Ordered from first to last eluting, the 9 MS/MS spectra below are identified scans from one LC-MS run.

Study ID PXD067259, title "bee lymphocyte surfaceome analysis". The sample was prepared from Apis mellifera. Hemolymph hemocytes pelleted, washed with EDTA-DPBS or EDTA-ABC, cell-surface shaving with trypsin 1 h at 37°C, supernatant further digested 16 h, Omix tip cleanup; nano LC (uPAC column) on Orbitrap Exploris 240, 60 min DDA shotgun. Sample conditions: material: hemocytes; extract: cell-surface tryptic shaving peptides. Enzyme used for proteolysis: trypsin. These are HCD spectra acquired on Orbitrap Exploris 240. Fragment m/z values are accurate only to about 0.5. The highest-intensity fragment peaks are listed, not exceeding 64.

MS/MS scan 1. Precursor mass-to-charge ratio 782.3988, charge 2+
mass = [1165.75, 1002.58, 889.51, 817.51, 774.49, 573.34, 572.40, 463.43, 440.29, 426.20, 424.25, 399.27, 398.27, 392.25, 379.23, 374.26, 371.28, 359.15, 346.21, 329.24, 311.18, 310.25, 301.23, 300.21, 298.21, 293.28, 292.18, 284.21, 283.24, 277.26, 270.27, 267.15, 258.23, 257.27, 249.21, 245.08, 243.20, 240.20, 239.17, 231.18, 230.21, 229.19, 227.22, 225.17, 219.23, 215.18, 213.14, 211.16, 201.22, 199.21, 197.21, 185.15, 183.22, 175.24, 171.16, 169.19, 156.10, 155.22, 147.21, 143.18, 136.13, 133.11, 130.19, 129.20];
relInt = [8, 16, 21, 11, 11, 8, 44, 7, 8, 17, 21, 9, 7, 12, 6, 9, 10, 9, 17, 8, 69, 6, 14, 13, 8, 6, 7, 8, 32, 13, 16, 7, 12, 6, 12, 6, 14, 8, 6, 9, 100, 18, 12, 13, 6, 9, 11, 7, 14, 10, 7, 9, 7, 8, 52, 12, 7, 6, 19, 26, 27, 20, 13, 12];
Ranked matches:
1. VAVEYLDTTPEAQK (secure, 99%)
Bonds covered: 9 of 13
Assigned peaks:
m/z 147.21: y1
m/z 346.21: y3
m/z 572.40: y5
m/z 774.49: y7
m/z 889.51: y8
m/z 1002.58: y9
m/z 1165.75: y10
m/z 171.16: b2
m/z 270.27: b3
m/z 399.27: b4
m/z 129.20: y1-18
m/z 130.19: y1-17
m/z 257.27: y2-18
m/z 258.23: y2-17
m/z 329.24: y3-17
m/z 143.18: a2
m/z 371.28: a4
m/z 136.13: imm Y
m/z 573.34: y5 iso1

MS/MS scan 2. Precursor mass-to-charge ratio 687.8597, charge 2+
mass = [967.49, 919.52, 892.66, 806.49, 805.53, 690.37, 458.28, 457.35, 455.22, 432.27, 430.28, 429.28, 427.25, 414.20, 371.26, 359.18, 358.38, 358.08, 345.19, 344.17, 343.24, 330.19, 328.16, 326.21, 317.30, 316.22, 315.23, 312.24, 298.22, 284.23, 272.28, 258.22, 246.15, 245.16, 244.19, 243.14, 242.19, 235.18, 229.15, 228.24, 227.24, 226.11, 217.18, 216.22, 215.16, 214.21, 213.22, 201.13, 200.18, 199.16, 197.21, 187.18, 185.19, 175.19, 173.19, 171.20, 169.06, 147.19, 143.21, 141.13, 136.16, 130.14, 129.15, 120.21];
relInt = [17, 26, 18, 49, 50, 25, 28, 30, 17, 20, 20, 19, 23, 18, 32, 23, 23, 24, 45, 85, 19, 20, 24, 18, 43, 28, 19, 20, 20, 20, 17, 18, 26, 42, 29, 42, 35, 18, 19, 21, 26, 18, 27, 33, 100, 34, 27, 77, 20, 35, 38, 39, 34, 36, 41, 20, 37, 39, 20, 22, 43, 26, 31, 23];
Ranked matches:
1. VDELISSAQDAVK (secure, 99%)
Bonds covered: 7 of 12
Assigned peaks:
m/z 147.19: y1
m/z 317.30: y3
m/z 432.27: y4
m/z 805.53: y8
m/z 215.16: b2
m/z 344.17: b3
m/z 457.35: b4
m/z 129.15: y1-18
m/z 197.21: b2-18
m/z 326.21: b3-18
m/z 187.18: a2
m/z 316.22: a3
m/z 429.28: a4

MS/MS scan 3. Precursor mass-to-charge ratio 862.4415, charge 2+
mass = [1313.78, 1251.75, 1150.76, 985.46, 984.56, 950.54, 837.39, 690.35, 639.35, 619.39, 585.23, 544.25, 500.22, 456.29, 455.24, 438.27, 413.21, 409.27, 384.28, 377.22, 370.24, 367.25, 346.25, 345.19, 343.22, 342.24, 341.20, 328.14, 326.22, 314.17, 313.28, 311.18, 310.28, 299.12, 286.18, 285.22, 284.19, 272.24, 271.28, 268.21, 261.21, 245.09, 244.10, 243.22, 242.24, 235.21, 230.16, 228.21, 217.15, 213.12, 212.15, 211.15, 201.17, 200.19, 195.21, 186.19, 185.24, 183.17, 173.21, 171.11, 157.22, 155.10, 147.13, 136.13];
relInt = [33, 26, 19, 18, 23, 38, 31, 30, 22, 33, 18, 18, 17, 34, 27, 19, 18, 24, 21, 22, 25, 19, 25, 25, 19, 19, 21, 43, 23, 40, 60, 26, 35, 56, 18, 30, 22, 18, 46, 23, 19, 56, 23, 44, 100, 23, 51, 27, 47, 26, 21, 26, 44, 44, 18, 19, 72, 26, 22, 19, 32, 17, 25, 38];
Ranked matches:
1. IAGAVAEEGSSLETVYK (probable, 90%)
Bonds covered: 7 of 16
Assigned peaks:
m/z 147.13: y1
m/z 310.28: y2
m/z 409.27: y3
m/z 639.35: y5
m/z 185.24: b2
m/z 242.24: b3
m/z 313.28: b4
m/z 157.22: a2
m/z 384.28: a5
m/z 136.13: imm Y

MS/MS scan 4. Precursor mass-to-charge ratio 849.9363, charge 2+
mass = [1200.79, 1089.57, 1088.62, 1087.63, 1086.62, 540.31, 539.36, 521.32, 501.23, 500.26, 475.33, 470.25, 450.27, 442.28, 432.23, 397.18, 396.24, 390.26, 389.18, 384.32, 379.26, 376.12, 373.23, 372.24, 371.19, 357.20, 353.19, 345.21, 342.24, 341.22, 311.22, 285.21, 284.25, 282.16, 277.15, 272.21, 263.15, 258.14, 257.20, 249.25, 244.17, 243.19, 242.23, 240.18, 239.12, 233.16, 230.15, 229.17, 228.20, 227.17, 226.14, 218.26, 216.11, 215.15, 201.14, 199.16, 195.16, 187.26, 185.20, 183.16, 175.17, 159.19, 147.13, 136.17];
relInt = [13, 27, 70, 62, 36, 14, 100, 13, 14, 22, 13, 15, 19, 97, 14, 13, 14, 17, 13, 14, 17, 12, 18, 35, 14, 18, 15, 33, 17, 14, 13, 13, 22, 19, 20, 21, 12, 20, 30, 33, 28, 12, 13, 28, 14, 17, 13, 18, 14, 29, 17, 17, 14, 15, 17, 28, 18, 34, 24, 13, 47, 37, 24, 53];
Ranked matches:
1. NEQQIPEGVSTIIDR (probable, 90%)
Bonds covered: 5 of 14
Assigned peaks:
m/z 175.17: y1
m/z 1086.62: y10
m/z 244.17: b2
m/z 372.24: b3
m/z 500.26: b4
m/z 272.21: y2-18
m/z 226.14: b2-18
m/z 227.17: b2-17

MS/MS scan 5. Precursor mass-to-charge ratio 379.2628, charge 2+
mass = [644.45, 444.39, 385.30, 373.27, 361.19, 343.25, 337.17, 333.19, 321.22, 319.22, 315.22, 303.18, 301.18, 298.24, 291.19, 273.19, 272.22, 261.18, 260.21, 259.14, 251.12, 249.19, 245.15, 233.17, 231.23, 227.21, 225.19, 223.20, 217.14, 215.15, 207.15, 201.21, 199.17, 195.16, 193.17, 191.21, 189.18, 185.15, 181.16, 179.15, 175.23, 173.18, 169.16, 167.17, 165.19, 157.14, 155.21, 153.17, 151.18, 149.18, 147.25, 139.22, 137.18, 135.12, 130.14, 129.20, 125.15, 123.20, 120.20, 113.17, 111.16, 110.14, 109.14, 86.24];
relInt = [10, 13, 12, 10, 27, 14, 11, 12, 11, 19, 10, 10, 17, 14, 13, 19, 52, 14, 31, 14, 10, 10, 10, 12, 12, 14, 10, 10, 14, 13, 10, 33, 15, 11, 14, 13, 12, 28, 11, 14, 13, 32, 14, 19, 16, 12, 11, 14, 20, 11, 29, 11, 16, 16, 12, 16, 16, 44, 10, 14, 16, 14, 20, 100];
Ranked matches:
1. LSLALLK (secure, 98%)
Bonds covered: 6 of 6
Assigned peaks:
m/z 147.25: y1
m/z 260.21: y2
m/z 373.27: y3
m/z 444.39: y4
m/z 644.45: y6
m/z 201.21: b2
m/z 385.30: b4
m/z 129.20: y1-18
m/z 173.18: a2

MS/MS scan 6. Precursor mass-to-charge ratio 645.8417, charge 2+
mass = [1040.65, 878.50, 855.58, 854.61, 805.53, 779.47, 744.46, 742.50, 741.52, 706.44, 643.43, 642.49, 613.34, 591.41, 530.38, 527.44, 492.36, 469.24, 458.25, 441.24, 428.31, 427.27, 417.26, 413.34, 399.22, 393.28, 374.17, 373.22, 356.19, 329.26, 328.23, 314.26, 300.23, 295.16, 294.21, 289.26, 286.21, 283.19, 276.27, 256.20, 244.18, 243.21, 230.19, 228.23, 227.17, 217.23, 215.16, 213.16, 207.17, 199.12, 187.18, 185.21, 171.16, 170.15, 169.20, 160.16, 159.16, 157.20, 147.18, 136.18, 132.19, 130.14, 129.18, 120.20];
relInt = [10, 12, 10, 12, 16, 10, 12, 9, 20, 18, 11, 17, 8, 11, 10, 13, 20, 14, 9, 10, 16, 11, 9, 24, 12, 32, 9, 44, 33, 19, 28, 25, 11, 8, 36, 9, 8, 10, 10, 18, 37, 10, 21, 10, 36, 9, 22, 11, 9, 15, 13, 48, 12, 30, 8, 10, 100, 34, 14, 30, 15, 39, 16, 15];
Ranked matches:
1. WGEIVDVVVM(+15.99)K (secure, 99%)
Bonds covered: 9 of 10
Assigned peaks:
m/z 147.18: y1
m/z 294.21: y2
m/z 393.28: y3
m/z 492.36: y4
m/z 591.41: y5
m/z 706.44: y6
m/z 805.53: y7
m/z 244.18: b2
m/z 373.22: b3
m/z 129.18: y1-18
m/z 130.14: y1-17
m/z 276.27: y2-18
m/z 458.25: a4
m/z 374.17: b3 iso1

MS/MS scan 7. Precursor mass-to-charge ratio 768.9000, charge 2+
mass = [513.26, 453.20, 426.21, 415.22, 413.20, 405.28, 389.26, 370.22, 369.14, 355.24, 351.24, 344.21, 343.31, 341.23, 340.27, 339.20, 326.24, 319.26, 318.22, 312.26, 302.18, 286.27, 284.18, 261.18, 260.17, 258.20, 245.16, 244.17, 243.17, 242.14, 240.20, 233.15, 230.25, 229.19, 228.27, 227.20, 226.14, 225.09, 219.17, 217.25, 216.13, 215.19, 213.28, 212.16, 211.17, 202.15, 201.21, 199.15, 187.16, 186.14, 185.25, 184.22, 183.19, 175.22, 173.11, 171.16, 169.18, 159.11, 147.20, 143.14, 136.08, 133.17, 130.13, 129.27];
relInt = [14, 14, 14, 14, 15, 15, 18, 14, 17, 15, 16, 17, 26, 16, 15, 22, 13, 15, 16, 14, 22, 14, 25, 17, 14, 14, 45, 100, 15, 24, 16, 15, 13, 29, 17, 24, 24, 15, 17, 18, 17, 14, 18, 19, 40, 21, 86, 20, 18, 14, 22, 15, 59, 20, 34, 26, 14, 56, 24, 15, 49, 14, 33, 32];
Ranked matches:
1. EVEDGLYAVAFVPK (probable, 90%)
Bonds covered: 4 of 13
Assigned peaks:
m/z 147.20: y1
m/z 244.17: y2
m/z 343.31: y3
m/z 229.19: b2
m/z 129.27: y1-18
m/z 211.17: b2-18
m/z 201.21: a2
m/z 136.08: imm Y

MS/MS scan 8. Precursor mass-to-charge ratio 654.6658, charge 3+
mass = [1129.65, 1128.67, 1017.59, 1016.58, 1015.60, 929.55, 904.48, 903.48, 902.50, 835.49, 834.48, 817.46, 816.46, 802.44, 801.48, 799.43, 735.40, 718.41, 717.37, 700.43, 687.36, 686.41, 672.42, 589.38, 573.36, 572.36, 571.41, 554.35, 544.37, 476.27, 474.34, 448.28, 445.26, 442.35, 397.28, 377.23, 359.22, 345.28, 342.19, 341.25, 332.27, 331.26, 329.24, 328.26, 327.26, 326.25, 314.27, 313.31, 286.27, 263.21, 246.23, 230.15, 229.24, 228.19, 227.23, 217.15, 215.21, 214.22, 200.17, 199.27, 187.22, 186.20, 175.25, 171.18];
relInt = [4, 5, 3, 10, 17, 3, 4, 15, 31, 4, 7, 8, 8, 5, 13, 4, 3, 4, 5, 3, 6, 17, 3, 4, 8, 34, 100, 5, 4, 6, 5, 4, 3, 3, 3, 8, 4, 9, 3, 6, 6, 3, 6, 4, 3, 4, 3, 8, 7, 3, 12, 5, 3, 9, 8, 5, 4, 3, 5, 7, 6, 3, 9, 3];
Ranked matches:
1. SGTIFDNVLITDDPEVAR (secure, 99%)
Bonds covered: 10 of 17
Assigned peaks:
m/z 175.25: y1
m/z 345.28: y3
m/z 571.41: y5
m/z 286.27: y5(2+)
m/z 686.41: y6
m/z 801.48: y7
m/z 902.50: y8
m/z 1015.60: y9
m/z 1128.67: y10
m/z 359.22: b4
m/z 735.40: b7
m/z 834.48: b8
m/z 328.26: y3-17
m/z 554.35: y5-17
m/z 341.25: b4-18
m/z 717.37: b7-18
m/z 816.46: b8-18
m/z 228.19: b3-18 or y2-18
m/z 246.23: y2 or b3
m/z 572.36: y5 iso1
m/z 687.36: y6 iso1
m/z 835.49: b8 iso1
m/z 903.48: y8 iso1
m/z 1016.58: y9 iso1
m/z 1129.65: y10 iso1

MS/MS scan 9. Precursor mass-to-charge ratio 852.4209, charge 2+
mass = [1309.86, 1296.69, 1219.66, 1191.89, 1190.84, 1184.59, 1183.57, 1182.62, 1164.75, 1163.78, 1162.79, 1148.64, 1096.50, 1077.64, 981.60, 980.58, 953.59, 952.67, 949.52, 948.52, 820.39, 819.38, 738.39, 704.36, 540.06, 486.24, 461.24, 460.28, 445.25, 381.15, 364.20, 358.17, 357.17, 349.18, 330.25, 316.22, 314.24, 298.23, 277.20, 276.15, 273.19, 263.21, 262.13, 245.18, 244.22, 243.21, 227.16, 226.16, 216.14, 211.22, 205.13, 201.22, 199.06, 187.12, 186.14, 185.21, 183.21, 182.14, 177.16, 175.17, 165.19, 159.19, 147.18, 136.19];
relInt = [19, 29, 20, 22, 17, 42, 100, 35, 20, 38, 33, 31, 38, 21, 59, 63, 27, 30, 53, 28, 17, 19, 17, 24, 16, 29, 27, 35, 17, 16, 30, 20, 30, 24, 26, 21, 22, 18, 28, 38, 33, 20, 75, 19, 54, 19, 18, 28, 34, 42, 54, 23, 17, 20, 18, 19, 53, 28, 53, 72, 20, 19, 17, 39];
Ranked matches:
1. NELEAAQNFLEQAAR (probable, 90%)
Bonds covered: 6 of 14
Assigned peaks:
m/z 175.17: y1
m/z 445.25: y4
m/z 948.52: y8
m/z 244.22: b2
m/z 357.17: b3
m/z 486.24: b4
m/z 226.16: b2-18
m/z 738.39: b7-18
m/z 216.14: a2